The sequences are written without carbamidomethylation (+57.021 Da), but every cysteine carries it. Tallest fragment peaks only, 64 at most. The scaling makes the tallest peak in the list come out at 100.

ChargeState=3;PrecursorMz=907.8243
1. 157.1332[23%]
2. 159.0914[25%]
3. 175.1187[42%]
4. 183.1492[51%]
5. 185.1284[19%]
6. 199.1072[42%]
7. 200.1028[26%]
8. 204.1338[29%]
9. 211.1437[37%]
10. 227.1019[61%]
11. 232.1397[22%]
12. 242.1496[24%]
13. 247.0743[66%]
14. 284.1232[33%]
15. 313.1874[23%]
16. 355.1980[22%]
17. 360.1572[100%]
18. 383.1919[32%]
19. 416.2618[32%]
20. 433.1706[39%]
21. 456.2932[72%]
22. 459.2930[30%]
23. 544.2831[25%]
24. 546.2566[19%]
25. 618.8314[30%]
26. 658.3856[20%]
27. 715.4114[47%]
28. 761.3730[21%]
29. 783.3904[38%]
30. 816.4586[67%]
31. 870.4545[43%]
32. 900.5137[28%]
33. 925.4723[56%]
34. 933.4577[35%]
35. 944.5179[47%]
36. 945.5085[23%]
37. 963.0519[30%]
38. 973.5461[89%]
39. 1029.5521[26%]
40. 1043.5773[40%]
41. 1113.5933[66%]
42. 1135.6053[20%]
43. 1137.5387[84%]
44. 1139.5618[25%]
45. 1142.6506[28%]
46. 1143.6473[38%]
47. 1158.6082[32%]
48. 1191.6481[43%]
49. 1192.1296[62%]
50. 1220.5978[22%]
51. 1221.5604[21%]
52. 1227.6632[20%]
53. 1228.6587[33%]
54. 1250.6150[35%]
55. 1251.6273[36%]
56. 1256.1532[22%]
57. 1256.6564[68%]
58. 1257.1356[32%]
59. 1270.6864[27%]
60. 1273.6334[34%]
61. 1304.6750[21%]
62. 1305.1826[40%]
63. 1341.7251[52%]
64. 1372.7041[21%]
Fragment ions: {"175.1187": "y1", "232.1397": "y2", "416.2618": "y4", "658.3856": "y6", "715.4114": "y7", "816.4586": "y8", "944.5179": "y9", "1043.5773": "y10", "1158.6082": "y11", "1273.6334": "y12", "1372.7041": "y13", "963.0519": "y18(2+)", "1113.5933": "y21(2+)", "1191.6481": "y23(2+)", "1256.1532": "y24(2+)", "1304.6750": "y25(2+)", "211.1437": "b2", "618.8314": "b12(2+)", "183.1492": "a2", "242.1496": "ALG internal", "284.1232": "PEG internal", "383.1919": "PEGV internal", "1305.1826": "y25(2+) iso1"}
Leading candidate: IPEGVGEDGRLLLVDDVQTGLEALGR [90%]
PTMs: none | Error: +6.1 ppm | Matched intensity: 34% | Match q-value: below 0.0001 | Source protein: UDP-N-acetylmuramoyl-tripeptide--D-alanyl-D-alanine ligase (murF, Q5LU75) | Observed mass: 2720.451 Da

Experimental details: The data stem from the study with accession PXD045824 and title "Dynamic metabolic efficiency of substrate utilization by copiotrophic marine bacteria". Species in the dataset: Alteromonas macleodii and Ruegeria pomeroyi DSS-3. Recorded for this sample: strain: DSS-3; material: cells; medium: glucose + acetate. Proteolysis: trypsin. Instrument | Orbitrap Fusion.